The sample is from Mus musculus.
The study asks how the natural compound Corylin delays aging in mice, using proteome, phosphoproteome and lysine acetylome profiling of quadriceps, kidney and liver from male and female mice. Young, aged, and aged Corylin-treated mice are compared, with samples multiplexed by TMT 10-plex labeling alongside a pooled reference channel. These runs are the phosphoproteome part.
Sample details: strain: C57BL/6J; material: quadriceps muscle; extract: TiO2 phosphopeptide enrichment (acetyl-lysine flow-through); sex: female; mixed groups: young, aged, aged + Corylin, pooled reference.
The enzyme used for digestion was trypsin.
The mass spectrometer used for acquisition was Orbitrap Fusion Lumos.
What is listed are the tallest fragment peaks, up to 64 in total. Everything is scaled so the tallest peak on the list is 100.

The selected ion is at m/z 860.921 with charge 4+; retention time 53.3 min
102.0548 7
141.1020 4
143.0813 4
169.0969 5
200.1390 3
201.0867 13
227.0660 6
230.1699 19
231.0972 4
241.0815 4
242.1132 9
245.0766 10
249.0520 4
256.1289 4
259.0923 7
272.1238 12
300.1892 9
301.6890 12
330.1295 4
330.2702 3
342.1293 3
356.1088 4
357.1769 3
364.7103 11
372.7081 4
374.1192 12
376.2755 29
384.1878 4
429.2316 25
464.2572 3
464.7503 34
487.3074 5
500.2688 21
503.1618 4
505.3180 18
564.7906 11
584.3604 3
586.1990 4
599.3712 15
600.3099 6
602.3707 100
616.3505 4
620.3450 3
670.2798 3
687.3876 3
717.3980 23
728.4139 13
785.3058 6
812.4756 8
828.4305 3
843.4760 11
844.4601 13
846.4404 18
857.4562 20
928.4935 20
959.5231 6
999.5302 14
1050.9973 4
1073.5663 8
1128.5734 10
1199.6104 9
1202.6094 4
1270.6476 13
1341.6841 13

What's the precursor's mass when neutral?
3439.655 Da, i.e. (m/z − 1.00728) × 4.

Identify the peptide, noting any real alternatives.
[Acetyl]-AQK[TMT6plex]EEAAEAAAPASQNGDDLENLEDPEK[TMT6plex]
Assignment confidence: very high, 99%

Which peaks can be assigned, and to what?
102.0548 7 Imm-E
141.1020 4 AP-CO internal
143.0813 4 AA internal
169.0969 5 AP internal
200.1390 3 unknown
201.0867 13 EA internal
227.0660 6 ED-H2O internal
230.1699 19 whole tag
231.0972 4 EE-CO internal
241.0815 4 EE-H2O internal
242.1132 9 b2+
245.0766 10 ED internal
249.0520 4 unknown
256.1289 4 PAS internal
259.0923 7 EE internal
272.1238 12 EAA internal
300.1892 9 b3++
301.6890 12 y3++
330.1295 4 EEA internal
330.2702 3 unknown
342.1293 3 EDP internal
356.1088 4 unknown
357.1769 3 LEN internal
364.7103 11 b4++
372.7081 4 unknown
374.1192 12 unknown
376.2755 29 y1+
384.1878 4 PASQ internal
429.2316 25 b5++
464.2572 3 unknown
464.7503 34 b6++
487.3074 5 y2-H2O+
500.2688 21 b7++
503.1618 4 unknown
505.3180 18 y2+
564.7906 11 b8++
584.3604 3 y3-H2O+
586.1990 4 unknown
599.3712 15 b3+
600.3099 6 b9++
602.3707 100 y3+
616.3505 4 K[TMT6plex]EE internal
620.3450 3 unknown
670.2798 3 unknown
687.3876 3 K[TMT6plex]EEA internal
717.3980 23 y4+
728.4139 13 b4+
785.3058 6 unknown
812.4756 8 unknown
828.4305 3 y5-H2O+
843.4760 11 unknown
844.4601 13 unknown
846.4404 18 y5+
857.4562 20 b5+
928.4935 20 b6+
959.5231 6 y6+
999.5302 14 b7+
1050.9973 4 unknown
1073.5663 8 y7+
1128.5734 10 b8+
1199.6104 9 b9+
1202.6094 4 y8+
1270.6476 13 b10+
1341.6841 13 b11+

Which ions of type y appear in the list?
y1, y2, y3, y4, y5, y6, y7 and y8.

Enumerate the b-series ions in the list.
b2, b3, b4, b5, b6, b7, b8, b9, b10 and b11.

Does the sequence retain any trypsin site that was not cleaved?
The sequence shows 1: after K3.

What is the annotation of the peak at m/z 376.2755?
You are looking at y1+ at m/z 376.2755, which corresponds to the last residue (K), charge 1+.